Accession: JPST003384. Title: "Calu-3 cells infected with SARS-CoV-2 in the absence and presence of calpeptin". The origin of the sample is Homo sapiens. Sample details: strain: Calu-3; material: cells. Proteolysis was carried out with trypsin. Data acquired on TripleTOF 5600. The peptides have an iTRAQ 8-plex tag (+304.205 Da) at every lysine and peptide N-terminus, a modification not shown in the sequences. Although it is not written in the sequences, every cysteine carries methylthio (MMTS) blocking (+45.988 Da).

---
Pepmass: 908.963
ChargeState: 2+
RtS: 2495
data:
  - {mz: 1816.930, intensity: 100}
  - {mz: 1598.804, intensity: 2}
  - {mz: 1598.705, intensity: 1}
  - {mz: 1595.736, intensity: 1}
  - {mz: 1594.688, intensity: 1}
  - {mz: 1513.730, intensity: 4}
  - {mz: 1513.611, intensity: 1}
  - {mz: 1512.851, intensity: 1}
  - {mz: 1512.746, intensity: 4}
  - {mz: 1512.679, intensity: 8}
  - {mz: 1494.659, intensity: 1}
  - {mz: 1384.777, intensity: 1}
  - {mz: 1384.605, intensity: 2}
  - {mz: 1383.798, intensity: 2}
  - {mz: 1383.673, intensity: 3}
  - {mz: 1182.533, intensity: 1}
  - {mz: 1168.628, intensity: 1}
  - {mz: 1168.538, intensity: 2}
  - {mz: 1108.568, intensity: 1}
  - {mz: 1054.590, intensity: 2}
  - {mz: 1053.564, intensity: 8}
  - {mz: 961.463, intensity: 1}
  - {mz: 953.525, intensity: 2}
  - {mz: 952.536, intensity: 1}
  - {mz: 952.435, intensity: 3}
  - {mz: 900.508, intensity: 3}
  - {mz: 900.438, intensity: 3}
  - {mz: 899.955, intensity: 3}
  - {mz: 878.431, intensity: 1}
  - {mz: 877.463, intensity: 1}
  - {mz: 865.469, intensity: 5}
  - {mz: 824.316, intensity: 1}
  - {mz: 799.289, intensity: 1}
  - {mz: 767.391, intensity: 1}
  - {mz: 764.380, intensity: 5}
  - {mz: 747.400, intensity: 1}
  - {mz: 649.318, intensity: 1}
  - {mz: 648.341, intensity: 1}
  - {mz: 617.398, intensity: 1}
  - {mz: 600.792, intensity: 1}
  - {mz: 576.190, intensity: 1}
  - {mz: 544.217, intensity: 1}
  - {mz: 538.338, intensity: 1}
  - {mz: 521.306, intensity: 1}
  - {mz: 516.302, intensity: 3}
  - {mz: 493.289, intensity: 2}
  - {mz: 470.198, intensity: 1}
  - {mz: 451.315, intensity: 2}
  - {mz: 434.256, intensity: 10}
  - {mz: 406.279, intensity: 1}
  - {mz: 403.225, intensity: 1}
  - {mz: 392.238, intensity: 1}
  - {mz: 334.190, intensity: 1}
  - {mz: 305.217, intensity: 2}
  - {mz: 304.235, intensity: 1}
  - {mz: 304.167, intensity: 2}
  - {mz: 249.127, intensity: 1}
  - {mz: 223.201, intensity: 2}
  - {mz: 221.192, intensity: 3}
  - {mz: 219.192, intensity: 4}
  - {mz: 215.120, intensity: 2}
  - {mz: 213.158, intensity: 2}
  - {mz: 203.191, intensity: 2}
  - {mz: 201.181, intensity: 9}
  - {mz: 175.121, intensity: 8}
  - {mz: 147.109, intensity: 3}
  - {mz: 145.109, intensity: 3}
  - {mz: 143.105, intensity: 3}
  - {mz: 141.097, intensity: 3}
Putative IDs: {"ESQDTSFTTLVER": 0.99}
PTMs: only the fixed ones; Formula: C70[13C]7H125N20[15N]O29; Monoisotopic mass: 1815.9157 Da; Bonds covered: 6 of 12; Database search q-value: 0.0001; Protein: Glutamine--fructose-6-phosphate aminotransferase [isomerizing] 1 (GFPT1, Q06210); Residues: 164-176; Organism: Homo sapiens
Annotated peaks: y1 175.121; y2 304.167; y3 403.225; b1 434.256; a2 493.289; b4 764.380; y7 865.469; p-H2O^2+ 899.955; p-NH3^2+ 900.438; b6 952.435; y9 1053.564; y12 1383.673; p 1816.930